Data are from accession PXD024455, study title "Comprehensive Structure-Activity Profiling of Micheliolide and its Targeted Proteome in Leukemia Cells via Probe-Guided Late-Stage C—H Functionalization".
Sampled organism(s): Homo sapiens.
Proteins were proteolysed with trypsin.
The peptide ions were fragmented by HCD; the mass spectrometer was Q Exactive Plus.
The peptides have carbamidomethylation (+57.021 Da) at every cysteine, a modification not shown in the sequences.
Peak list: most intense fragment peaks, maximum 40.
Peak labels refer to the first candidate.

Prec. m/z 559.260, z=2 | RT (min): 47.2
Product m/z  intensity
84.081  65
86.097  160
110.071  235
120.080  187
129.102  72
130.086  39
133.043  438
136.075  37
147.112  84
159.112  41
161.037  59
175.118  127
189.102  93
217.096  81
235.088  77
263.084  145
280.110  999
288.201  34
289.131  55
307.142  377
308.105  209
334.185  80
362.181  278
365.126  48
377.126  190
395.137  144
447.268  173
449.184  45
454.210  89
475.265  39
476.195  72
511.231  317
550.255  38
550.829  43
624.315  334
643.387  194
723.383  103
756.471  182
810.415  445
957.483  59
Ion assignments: y1 at 147.112; y2 at 307.142; y3 at 454.210; y4 at 511.231; y5 at 624.315; y6 at 723.383; y7 at 810.415; y8 at 957.483; b2 at 308.105; b3 at 395.137; y1-H2O at 129.102; y1-NH3 at 130.086; y2-H2O at 289.131; b3-H2O at 377.126; b4-H2O at 476.195; a1 at 133.043; a2 at 280.110; prec-H2O++ at 550.255; int(GFC) at 365.126; Imm-K-NH3 at 84.081; Imm-L/I at 86.097; Imm-F at 120.080
Putative IDs:
1. CFSVLGFCK, probability 99%
Modifications: only the fixed ones
Monoisotopic mass: 1116.5096 Da
Intensity explained: 70%
Backbone bonds with an ion: 8 of 8
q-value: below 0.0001
Observed mass: 1116.505 Da
Order not fixed by the main ion series: none